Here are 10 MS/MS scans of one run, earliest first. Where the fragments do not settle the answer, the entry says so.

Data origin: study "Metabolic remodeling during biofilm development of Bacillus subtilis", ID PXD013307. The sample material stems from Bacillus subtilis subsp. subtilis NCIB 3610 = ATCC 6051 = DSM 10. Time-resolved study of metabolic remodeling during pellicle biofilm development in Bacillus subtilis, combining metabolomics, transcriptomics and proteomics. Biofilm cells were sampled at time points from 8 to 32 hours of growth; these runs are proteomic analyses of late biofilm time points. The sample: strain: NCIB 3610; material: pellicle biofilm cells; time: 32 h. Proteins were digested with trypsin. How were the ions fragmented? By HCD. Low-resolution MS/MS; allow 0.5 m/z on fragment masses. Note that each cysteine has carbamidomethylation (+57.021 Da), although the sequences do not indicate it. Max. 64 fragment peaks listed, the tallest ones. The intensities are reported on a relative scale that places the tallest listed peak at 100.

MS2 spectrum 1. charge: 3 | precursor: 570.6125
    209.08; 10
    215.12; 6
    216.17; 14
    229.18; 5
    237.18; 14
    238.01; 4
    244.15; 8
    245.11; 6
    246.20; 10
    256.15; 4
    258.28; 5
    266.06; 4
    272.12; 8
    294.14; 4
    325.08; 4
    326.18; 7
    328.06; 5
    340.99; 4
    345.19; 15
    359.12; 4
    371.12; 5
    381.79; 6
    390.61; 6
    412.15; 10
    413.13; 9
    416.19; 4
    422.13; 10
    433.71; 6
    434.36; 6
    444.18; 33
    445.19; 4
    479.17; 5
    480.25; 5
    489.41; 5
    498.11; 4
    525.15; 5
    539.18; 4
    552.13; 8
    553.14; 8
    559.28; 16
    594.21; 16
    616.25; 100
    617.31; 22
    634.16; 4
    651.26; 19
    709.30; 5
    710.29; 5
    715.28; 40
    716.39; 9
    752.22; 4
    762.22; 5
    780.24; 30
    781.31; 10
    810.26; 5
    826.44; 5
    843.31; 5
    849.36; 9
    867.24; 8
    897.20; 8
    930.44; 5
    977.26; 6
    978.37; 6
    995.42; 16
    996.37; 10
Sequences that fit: {"HVGQGDGESQVGDVVAR": 0.99}
Ions assigned:
- a2, 209.08
- b2, 237.18
- y2, 246.20
- a3, 266.06
- b3, 294.14
- b7^2, 326.18
- y3, 345.19
- b8^2, 390.61
- b4, 422.13
- y4, 444.18
- y4 iso1, 445.19
- b5, 479.17
- y5, 559.28
- b6, 594.21
- y6, 616.25
- y6 iso1, 617.31
- b7, 651.26
- y7, 715.28
- y7 iso1, 716.39
- b8-H2O, 762.22
- b8, 780.24
- b8 iso1, 781.31
- y8-NH3, 826.44
- b9, 867.24
- y9, 930.44
- b10-NH3, 978.37
- b10, 995.42
- b10 iso1, 996.37

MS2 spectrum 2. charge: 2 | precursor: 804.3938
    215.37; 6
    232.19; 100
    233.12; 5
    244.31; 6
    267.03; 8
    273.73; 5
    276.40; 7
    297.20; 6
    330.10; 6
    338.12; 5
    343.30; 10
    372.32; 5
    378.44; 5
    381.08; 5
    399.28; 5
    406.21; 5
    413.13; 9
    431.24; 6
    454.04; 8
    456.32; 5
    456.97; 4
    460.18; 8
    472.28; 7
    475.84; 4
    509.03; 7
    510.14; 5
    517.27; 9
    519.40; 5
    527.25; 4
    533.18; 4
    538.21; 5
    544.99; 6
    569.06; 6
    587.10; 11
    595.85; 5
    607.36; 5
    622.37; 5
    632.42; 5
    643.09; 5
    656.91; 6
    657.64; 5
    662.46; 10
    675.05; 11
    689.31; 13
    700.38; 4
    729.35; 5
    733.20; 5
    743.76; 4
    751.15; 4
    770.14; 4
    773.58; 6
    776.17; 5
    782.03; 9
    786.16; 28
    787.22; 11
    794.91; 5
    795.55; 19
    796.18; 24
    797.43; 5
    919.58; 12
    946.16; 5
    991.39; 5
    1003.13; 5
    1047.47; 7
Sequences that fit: {"RTFQEAGEQITDGR": 0.90}
Ions assigned:
- y2, 232.19
- y3-NH3, 330.10
- y4-NH3, 431.24
- b8^2, 460.18
- b4, 533.18
- b5, 662.46
- y6, 689.31
- prec-H2O^2, 795.55
- b8, 919.58
- b9, 1047.47

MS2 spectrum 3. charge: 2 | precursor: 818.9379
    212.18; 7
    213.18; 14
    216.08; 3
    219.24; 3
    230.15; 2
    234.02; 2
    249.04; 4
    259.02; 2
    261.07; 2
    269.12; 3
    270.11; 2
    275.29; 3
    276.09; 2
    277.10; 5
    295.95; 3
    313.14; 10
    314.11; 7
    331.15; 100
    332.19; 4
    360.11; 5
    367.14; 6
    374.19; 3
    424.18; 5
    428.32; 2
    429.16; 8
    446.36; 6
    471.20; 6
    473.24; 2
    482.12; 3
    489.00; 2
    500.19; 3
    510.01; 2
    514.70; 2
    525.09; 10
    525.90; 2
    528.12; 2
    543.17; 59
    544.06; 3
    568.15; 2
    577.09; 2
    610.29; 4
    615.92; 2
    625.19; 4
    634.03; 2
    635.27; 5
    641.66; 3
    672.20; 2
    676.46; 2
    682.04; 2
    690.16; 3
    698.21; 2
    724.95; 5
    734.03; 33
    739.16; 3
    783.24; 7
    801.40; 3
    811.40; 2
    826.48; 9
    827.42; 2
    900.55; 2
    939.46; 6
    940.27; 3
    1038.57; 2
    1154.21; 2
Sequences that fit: {"AVPSEDVLSEHLGRK": 0.99}
Ions assigned:
- y3, 360.11
- y4, 473.24
- y5, 610.29
- b7, 698.21
- y13^2, 734.03
- y6, 739.16
- b8, 811.40
- y7, 826.48
- y7 iso1, 827.42
- y8, 939.46
- y8 iso1, 940.27
- y9, 1038.57

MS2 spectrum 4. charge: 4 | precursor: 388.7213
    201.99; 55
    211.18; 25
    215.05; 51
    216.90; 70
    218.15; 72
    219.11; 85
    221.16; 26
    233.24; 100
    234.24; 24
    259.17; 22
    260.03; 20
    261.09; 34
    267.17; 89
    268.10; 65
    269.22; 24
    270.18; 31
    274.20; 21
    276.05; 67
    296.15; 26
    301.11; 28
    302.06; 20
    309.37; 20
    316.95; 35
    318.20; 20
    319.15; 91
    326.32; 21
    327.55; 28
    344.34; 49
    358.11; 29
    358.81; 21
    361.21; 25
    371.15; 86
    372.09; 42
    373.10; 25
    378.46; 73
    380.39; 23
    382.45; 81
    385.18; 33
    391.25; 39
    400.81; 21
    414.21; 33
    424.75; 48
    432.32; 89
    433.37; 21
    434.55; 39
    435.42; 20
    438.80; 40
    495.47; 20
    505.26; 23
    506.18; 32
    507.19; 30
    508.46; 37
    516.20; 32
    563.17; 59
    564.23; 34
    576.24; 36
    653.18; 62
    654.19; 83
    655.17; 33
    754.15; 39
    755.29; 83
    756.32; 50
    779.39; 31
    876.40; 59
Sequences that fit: {"KKYDMPIIMLTAK": 0.99}
Ions assigned:
- y2, 218.15
- y3-H2O, 301.11
- y3, 319.15
- b6^2, 382.45
- y4, 432.32
- y4 iso1, 433.37
- b7^2, 438.80
- b8^2, 495.47
- y5, 563.17
- b7, 876.40

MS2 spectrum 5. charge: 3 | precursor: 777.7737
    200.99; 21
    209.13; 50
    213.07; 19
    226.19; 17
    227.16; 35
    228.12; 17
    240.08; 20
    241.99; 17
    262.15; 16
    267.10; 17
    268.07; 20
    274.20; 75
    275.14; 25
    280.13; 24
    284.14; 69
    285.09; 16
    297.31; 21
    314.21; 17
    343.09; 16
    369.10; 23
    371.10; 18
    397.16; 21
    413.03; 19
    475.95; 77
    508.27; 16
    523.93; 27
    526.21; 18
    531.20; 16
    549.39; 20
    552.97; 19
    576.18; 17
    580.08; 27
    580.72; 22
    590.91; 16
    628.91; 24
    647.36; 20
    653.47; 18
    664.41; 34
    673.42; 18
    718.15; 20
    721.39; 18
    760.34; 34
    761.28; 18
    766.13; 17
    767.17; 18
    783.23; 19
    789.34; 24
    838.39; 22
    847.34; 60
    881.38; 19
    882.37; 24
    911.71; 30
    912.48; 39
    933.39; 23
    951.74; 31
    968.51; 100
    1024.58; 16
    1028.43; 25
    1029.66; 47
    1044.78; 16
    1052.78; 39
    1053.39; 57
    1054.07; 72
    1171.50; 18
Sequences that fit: {"IIGLLEQEENIEPPRLVVNR": 0.90}
Ions assigned:
- b2-H2O, 209.13
- b2, 227.16
- b3, 284.14
- y3-NH3, 371.10
- b4, 397.16
- y8^2, 475.95
- y13^2, 783.23
- y14^2, 847.34
- y15^2, 911.71
- y16^2, 968.51
- y17^2, 1024.58
- y18^2, 1053.39

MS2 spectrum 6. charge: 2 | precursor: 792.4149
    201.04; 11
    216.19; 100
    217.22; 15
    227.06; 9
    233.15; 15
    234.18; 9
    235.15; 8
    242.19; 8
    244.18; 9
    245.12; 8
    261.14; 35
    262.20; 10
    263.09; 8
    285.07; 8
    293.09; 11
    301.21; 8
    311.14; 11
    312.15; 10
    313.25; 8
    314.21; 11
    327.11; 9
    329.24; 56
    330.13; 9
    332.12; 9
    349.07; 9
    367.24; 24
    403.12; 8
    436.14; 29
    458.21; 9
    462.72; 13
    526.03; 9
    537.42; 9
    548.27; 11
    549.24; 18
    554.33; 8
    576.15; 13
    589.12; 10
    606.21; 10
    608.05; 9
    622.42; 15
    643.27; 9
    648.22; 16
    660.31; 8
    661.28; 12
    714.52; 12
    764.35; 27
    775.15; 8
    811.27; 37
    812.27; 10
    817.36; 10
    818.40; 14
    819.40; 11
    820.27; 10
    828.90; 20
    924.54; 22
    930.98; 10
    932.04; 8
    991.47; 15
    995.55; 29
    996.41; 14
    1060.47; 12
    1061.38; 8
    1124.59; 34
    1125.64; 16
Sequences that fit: {"TNLMEAIYVLSMAK": 0.99}
Ions assigned:
- b2, 216.19
- a3, 301.21
- b3-H2O, 311.14
- b3, 329.24
- y3-NH3, 332.12
- y3, 349.07
- y4, 436.14
- y8^2, 462.72
- y5, 549.24
- b5, 589.12
- b6-NH3, 643.27
- y6, 648.22
- b6, 660.31
- y7, 811.27
- y7 iso1, 812.27
- y8, 924.54
- y9, 995.55
- y9 iso1, 996.41
- y10, 1124.59
- y10 iso1, 1125.64

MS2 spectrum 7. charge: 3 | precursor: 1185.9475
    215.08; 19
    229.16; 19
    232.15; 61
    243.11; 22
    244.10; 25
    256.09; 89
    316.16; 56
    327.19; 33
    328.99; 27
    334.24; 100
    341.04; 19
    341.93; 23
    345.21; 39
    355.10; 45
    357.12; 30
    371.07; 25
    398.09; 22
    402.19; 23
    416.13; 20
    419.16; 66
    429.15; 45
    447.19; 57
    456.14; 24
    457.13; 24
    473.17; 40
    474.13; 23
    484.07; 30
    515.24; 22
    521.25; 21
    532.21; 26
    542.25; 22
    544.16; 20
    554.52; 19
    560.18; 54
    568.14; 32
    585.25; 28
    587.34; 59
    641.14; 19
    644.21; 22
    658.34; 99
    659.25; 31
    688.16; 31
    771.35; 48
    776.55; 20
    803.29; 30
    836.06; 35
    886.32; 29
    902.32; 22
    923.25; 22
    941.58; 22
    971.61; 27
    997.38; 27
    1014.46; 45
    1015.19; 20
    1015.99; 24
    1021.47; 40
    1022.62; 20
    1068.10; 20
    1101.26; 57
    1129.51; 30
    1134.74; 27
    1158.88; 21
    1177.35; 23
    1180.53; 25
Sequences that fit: {"AAIVCEPSLVSLAHELSFGDLVLLGKGEEMTGGR": 0.90}
Ions assigned:
- y2-NH3, 215.08
- y2, 232.15
- b3, 256.09
- b4, 355.10
- b5, 515.24
- y5, 521.25
- b6, 644.21
- y8, 836.06
- b9, 941.58
- y28^3, 971.61
- y10, 1021.47
- y10 iso1, 1022.62
- y30^3, 1068.10
- y31^3, 1101.26
- y11, 1134.74
- y22^2, 1158.88

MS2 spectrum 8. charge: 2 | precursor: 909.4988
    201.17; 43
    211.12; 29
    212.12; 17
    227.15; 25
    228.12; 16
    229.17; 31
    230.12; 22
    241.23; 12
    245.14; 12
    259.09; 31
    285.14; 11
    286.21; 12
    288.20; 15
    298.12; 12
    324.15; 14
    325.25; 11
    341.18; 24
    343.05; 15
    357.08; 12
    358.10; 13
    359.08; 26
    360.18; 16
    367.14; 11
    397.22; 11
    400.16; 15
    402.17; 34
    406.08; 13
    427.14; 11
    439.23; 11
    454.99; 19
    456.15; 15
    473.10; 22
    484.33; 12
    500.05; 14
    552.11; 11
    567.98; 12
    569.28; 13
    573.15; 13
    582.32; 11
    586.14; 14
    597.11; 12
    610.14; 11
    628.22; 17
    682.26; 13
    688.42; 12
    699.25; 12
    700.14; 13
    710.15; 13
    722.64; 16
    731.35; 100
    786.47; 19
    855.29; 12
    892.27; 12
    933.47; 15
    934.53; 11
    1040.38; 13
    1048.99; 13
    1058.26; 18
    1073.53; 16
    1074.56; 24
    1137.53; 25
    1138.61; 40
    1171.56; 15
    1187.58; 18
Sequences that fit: {"DLEPILGM[Oxidation]FVNTLALR": 0.80, "DLEPIIGM[Oxidation]FVNTLAIR": 0.20}
Ions assigned for the first candidate:
- a2, 201.17
- b2-H2O, 211.12
- b2, 229.17
- y2, 288.20
- y3-H2O, 341.18
- b3, 358.10
- y3, 359.08
- a4, 427.14
- b4, 454.99
- y10^2, 569.28
- y5, 573.15
- y13^2, 731.35
- y7, 786.47
- y8, 933.47
- y8 iso1, 934.53
- y10, 1137.53

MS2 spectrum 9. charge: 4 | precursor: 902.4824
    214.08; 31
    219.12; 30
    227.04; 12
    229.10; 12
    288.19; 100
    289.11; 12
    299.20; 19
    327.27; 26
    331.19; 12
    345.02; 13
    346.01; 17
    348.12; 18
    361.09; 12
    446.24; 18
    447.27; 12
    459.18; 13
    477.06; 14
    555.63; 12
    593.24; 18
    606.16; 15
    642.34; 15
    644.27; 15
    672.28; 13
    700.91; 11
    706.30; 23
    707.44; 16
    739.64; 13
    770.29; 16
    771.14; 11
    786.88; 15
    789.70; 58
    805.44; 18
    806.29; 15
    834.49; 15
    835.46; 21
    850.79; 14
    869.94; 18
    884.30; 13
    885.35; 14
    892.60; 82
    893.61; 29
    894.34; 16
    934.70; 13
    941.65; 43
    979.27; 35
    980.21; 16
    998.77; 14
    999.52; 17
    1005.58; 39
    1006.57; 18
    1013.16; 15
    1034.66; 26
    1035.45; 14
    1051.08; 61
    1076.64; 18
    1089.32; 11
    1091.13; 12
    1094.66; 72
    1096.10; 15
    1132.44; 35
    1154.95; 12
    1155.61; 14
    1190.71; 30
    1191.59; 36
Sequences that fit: {"GGVIMDVINAEQAKIAEEAGAVAVMALERVPADIR": 0.90}
Ions assigned:
- b3, 214.08
- y2, 288.19
- a4, 299.20
- b4, 327.27
- b7, 672.28
- y16^2, 834.49
- y17^2, 869.94
- y18^2, 934.70
- y27^3, 941.65
- y28^3, 979.27
- b21^2 or y20^2, 1034.66
- y21^2, 1091.13
- y31^3, 1094.66
- y22^2, 1155.61
- y23^2, 1190.71

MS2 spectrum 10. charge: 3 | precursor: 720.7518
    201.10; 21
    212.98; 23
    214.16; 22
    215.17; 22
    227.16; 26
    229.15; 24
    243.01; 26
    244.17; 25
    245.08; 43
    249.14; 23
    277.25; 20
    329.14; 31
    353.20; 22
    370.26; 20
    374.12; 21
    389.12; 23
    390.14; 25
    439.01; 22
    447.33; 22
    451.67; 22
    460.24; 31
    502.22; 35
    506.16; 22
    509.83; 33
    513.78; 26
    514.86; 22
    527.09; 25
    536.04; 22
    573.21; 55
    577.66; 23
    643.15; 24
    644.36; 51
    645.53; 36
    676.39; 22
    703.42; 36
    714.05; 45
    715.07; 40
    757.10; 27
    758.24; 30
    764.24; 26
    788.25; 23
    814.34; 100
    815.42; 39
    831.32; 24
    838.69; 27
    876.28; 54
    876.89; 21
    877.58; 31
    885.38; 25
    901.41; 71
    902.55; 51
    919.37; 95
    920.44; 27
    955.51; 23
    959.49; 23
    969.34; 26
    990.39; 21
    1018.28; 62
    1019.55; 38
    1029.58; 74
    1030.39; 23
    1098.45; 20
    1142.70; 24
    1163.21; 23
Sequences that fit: {"ANRVSLFMVLQSGLAALLTR": 0.99}
Ions assigned:
- y3, 389.12
- b8^2, 460.24
- y4, 502.22
- b9^2, 509.83
- y5, 573.21
- y6, 644.36
- b7, 788.25
- y8, 814.34
- y8 iso1, 815.42
- b17-H2O^2, 877.58
- y9, 901.41
- y9 iso1, 902.55
- b8, 919.37
- b8 iso1, 920.44
- a9, 990.39
- b9, 1018.28
- y10, 1029.58
- y10 iso1, 1030.39
- y11, 1142.70